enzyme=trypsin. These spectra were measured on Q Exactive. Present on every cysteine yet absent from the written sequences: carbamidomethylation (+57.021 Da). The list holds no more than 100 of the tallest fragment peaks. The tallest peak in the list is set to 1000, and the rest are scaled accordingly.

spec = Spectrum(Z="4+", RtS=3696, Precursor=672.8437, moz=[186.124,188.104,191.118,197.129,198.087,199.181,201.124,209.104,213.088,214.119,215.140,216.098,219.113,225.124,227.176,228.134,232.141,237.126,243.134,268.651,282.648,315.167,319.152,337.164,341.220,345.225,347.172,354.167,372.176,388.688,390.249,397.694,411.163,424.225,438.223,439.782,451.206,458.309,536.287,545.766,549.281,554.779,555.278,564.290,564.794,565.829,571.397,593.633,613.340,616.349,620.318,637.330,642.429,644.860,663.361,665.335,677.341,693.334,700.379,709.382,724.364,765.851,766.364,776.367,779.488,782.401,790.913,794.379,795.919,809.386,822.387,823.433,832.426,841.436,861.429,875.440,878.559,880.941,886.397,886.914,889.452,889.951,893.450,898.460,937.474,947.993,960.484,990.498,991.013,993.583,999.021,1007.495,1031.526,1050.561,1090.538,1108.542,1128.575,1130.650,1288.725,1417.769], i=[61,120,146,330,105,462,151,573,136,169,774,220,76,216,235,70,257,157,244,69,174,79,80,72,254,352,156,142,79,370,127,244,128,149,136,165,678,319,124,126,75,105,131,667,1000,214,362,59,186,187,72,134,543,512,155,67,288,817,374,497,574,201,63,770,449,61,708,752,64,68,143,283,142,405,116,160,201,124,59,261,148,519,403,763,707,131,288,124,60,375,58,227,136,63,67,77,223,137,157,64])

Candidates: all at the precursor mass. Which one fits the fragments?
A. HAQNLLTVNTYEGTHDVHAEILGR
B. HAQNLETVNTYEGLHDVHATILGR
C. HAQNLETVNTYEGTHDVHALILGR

C, peptide HAQNLETVNTYEGTHDVHALILGR.

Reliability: confident, 99%
Peaks accounted for: [(186.124, "VN-CO internal"), (188.104, "NT-CO internal"), (198.087, "NT-H2O internal"), (199.181, "LI-CO internal"), (201.124, "TV internal"), (209.104, "b2"), (214.119, "VN internal"), (216.098, "NT internal"), (227.176, "LI internal"), (228.134, "NL internal"), (232.141, "y2"), (282.648, "b5++"), (315.167, "TVN internal"), (319.152, "b3-H2O"), (337.164, "b3"), (345.225, "y3"), (347.172, "b6++"), (388.688, "b7-H2O++"), (390.249, "y7++"), (397.694, "b7++"), (411.163, "GTHD internal"), (438.223, "b8-H2O++"), (439.782, "y8++"), (451.206, "b4"), (458.309, "y4"), (545.766, "b10-H2O++"), (554.779, "b10++"), (555.278, "b10++ isotope"), (564.290, "b5"), (565.829, "y10++"), (571.397, "y5"), (616.349, "y11++"), (642.429, "y6"), (644.860, "y12++"), (665.335, "a6"), (693.334, "b6"), (700.379, "y13-H2O++"), (709.382, "y13++"), (776.367, "b7-H2O"), (779.488, "y7"), (782.401, "y14-NH3++"), (790.913, "y14++"), (794.379, "b7"), (832.426, "y15-H2O++"), (841.436, "y15++"), (875.440, "b8-H2O"), (878.559, "y8"), (889.452, "y16-H2O++"), (889.951, "y16-NH3++"), (893.450, "b8"), (898.460, "y16++"), (947.993, "y17++"), (993.583, "y9"), (1007.495, "b9"), (1090.538, "b10-H2O"), (1108.542, "b10"), (1130.650, "y10"), (1288.725, "y12"), (1417.769, "y13")]
Likely interfering peptide: EIELSDKFENMGAQM(+15.99)VR, 3+, precursor 671.65. Ions: b2 243.134, b3 372.176, y4 549.281, y5 620.318, y6 677.341